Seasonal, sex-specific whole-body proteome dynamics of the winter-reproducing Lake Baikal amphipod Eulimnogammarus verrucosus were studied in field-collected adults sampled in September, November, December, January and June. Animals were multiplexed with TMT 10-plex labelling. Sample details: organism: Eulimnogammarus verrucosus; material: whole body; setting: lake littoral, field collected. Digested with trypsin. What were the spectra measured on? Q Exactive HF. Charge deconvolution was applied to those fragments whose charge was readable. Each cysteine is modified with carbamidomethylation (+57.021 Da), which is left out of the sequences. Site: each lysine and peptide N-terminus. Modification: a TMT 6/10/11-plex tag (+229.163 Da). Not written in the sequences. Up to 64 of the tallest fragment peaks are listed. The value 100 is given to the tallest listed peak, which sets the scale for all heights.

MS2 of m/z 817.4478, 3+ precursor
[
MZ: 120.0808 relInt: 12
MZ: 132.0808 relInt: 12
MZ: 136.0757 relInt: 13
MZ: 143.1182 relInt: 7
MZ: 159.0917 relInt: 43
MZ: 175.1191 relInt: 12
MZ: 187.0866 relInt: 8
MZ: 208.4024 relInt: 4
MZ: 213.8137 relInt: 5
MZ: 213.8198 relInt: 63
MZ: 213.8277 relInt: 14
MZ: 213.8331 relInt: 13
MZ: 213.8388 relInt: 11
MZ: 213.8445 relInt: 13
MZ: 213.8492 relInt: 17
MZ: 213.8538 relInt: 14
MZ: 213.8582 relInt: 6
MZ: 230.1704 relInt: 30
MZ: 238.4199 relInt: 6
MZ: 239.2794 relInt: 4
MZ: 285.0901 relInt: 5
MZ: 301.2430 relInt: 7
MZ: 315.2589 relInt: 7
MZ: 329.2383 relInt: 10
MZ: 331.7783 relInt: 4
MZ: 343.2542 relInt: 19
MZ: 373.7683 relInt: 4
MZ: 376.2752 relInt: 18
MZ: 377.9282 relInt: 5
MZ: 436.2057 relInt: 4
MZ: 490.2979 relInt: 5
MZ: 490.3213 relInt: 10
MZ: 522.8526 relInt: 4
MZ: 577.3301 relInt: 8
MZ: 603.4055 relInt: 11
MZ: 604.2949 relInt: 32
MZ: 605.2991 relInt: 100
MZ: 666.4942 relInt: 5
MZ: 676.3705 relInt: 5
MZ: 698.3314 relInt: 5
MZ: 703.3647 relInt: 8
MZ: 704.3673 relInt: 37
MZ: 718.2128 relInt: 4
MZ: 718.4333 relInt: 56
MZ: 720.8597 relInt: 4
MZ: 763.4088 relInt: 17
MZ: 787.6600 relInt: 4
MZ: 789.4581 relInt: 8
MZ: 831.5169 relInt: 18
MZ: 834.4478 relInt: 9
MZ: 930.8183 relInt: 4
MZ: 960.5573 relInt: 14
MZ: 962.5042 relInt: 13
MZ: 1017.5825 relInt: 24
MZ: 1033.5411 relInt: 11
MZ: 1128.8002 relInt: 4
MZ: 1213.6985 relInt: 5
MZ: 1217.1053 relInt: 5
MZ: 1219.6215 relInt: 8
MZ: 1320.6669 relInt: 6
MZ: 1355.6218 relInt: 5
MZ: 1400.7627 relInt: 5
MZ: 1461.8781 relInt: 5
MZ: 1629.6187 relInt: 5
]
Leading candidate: unidentified
Precursor neutral mass: 2449.322 Da